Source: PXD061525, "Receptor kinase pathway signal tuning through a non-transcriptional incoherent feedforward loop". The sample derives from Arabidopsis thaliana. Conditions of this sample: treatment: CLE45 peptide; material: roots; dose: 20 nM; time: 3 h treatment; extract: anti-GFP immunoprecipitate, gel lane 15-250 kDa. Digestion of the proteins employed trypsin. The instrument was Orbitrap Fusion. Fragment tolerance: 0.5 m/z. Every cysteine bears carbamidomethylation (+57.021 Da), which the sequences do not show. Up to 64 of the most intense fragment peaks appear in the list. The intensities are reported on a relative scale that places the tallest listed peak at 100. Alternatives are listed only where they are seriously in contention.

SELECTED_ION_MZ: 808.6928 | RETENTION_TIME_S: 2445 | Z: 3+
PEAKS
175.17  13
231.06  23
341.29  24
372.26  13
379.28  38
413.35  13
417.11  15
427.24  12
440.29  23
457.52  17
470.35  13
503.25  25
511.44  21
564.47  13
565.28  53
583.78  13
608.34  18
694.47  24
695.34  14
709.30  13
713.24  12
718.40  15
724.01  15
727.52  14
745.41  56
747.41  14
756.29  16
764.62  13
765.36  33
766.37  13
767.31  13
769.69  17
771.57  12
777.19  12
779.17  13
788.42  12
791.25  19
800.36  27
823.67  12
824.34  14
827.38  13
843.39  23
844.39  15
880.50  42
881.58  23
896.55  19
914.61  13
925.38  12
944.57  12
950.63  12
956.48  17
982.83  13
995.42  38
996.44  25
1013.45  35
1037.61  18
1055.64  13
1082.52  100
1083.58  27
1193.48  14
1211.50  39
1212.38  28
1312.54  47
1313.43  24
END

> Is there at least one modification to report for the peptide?
The answer is no.

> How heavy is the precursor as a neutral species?
Take the m/z, subtract 1.00728, multiply what remains by 3, and you get 2423.057 Da.

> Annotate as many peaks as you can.
- 175.17: y1
- 372.26: b4
- 379.28: y3
- 503.25: b5
- 565.28: y5
- 694.47: y6
- 695.34: y6 iso1
- 747.41: y7-H2O
- 765.36: y7
- 766.37: y7 iso1
- 791.25: y15^2
- 843.39: b8
- 844.39: b8 iso1
- 880.50: y8
- 881.58: y8 iso1
- 925.38: b9-NH3
- 995.42: y9
- 1013.45: b10
- 1082.52: y10
- 1083.58: y10 iso1
- 1193.48: y11-H2O
- 1211.50: y11
- 1212.38: y11 iso1
- 1312.54: y12
- 1313.43: y12 iso1

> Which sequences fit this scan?
ISGNMPNEVAVTESDDAEGEGFR, confident

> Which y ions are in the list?
y1, y3, y5, y6, y7, y8, y9, y10, y11, y12 and y15.

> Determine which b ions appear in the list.
b4, b5, b8 and b10.